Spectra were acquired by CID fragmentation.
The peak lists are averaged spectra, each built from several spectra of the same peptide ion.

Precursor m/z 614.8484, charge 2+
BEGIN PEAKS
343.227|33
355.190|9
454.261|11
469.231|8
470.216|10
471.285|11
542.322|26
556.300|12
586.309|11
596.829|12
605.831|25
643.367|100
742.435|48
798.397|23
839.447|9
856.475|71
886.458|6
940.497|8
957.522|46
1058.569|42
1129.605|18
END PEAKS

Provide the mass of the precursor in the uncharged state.
1227.682 Da. Working: subtract the proton mass 1.00728 from the m/z, then multiply by 2.

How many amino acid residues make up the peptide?
12 residues long.

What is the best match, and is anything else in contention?
VATTNVTAQPVK (confidence 0.99)

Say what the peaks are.
343.23: y3; 471.29: y4; 542.32: y5; 643.37: y6; 742.44: y7; 856.48: y8; 957.52: y9; 1058.57: y10; 1129.61: y11; 586.31: b6; 886.46: b9; 454.26: y4-NH3; 839.45: y8-NH3; 940.50: y9-NH3; 556.30: y11-H2O++; 355.19: b4-H2O; 469.23: b5-H2O; 470.22: b5-NH3; 605.83: parent-H2O++

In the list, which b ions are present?
b6 and b9.

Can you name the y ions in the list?
y3, y4, y5, y6, y7, y8, y9, y10 and y11.

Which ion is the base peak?
The identity of the m/z 643.367 peak is y6: the last 6 residues (TAQPVK), charge 1+.

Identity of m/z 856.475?
What appears at m/z 856.475 is y8, namely the last 8 residues (NVTAQPVK), charge 1+.